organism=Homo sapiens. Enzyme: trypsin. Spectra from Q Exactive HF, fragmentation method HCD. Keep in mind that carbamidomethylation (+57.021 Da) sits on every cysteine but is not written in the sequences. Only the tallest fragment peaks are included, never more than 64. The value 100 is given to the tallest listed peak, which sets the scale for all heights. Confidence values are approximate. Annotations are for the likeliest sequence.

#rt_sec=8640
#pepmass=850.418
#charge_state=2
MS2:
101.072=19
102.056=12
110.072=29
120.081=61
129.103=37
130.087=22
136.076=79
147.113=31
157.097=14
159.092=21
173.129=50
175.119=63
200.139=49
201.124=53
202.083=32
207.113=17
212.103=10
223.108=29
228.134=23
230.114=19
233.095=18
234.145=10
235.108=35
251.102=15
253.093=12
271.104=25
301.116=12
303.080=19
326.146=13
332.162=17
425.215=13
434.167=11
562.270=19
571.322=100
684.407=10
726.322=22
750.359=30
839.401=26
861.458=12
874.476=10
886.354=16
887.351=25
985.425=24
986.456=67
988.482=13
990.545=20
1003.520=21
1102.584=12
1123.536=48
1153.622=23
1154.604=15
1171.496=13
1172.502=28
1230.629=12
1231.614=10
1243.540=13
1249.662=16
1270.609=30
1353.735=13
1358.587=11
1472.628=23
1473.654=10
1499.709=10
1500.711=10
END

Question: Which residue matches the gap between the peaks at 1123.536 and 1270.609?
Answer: Observed difference: 147.073. Matching residue: phenylalanine (F). Residue mass: 147.068.

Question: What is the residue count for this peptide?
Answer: It contains 13 residues.

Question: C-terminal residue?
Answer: Arginine [R].

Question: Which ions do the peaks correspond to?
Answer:
101.072,imm. Q
110.072,imm. H
120.081,imm. F
136.076,imm. Y
159.092,imm. W
173.129,a2
175.119,y1
201.124,b2
562.270,y8++
726.322,y5
750.359,y11++
839.401,y6
1123.536,y8
1270.609,y9
1499.709,y11
1500.711,y11 M+1

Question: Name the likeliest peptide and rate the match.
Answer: TVTQFHFLSWYDR
Est. probability: 99%
Runners-up: n/a

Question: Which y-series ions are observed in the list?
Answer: y1, y5, y6, y8, y9 and y11.